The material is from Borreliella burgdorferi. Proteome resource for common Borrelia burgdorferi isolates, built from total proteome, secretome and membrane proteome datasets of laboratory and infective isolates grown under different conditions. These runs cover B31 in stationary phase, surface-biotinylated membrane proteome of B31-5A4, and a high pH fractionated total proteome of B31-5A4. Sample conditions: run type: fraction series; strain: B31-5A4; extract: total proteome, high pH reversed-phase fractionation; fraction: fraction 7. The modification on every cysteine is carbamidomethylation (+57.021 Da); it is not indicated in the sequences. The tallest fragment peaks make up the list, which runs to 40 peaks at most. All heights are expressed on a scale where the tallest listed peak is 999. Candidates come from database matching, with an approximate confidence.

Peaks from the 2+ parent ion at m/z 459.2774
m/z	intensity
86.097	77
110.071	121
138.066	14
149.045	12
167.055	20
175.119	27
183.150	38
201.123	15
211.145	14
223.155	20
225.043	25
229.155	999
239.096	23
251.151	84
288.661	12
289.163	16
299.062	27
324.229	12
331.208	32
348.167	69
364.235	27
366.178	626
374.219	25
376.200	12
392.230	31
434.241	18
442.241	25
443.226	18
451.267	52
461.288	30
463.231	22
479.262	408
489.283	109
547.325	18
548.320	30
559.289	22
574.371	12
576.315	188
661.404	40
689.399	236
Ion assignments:
229.155 → y2
661.404 → y5
331.208 → y5^2
576.315 → b4
288.661 → b4^2
689.399 → b5
211.145 → y2-H2O
324.229 → y3-H2O
559.289 → b4-NH3
548.320 → a4
86.097 → imm. L/I
Sequence: (ac)-TIRYIPL
Certainty: 98%
Could also be: n/a
Modifications: acetylation on the N-terminus | Formula: C44H72N10O11 | Theoretical neutral mass: 916.5382 Da | Precursor mass error: +2.2 ppm | Share of listed intensity explained: 46% | Bond coverage: 3 of 6